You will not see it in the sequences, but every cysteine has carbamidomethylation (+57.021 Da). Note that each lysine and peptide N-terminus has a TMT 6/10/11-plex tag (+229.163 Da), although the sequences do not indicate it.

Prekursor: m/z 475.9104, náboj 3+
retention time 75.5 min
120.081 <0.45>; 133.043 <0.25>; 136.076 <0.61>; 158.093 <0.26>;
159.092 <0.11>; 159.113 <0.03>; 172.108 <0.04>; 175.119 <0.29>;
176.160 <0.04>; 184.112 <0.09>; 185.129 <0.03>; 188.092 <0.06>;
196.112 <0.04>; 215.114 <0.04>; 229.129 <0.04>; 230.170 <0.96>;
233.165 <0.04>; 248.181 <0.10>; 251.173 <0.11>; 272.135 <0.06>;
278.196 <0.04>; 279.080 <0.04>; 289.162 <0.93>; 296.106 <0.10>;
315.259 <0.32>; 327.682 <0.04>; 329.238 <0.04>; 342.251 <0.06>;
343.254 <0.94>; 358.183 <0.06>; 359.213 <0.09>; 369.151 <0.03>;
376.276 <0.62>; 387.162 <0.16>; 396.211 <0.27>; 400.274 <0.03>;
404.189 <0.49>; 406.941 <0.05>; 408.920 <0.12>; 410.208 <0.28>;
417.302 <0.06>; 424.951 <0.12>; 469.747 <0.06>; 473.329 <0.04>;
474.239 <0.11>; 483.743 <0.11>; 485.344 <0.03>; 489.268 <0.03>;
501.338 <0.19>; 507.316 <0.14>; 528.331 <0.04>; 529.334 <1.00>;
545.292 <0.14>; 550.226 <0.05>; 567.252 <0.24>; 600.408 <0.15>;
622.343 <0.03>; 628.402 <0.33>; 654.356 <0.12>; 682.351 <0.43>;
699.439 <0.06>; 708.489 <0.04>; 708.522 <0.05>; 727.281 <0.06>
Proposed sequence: LWVACYN(+0.98)GGR
Est. probability: 0.99
Alternative assignments: none found
Backbone bonds with an ion: 8 of 9
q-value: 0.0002
Protein: Regucalcin (Rgn, Q64374)
Position in protein: 214-223
Species: Mus musculus
Fragment annotation:
mz,ion
133.043,imm. C(cam)
136.076,imm. Y
158.093,y1-NH3
159.092,imm. W
175.119,y1
215.114,y2-NH3
230.170,whole tag
272.135,y3-NH3
289.162,y3
315.259,a1
343.254,b1
387.162,y4-NH3
404.189,y4
501.338,a2
529.334,b2
550.226,y5-NH3
567.252,y5
600.408,a3
628.402,b3
699.439,b4
727.281,y6

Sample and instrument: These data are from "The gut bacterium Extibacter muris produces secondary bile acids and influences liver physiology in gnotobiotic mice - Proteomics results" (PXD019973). The sample was sourced from Mus musculus. Sample conditions: material: liver. Proteolysis was carried out with trypsin. Run on Q Exactive HF.